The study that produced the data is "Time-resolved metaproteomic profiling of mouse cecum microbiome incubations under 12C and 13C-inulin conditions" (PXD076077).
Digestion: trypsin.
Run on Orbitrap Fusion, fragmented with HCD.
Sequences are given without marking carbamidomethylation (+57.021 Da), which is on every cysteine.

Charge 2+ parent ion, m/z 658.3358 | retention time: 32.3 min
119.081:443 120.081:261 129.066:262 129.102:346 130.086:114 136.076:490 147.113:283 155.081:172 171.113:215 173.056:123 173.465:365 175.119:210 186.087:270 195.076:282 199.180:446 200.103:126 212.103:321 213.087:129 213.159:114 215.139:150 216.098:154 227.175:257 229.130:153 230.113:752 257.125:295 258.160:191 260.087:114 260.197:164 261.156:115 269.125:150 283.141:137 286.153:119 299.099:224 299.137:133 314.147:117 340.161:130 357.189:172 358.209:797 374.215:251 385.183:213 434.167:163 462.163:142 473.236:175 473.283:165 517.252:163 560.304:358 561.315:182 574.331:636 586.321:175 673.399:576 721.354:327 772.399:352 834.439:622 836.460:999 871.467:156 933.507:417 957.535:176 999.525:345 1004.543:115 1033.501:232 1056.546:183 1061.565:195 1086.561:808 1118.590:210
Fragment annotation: y1 147.113 | y2 261.156 | y3 358.209 | y4 473.236 | y5 586.321 | y6 772.399 | y7 871.467 | y9 999.525 | y10 1086.561 | b2 230.113 | y1-H2O 129.102 | y1-NH3 130.086 | b2-H2O 212.103 | b2-NH3 213.087 | b3-H2O 299.137 | internal-SGA 216.098
Suggested sequence: TQSGAVWLDPNK [very strong, 99%]
Precursor neutral mass: 1314.657 Da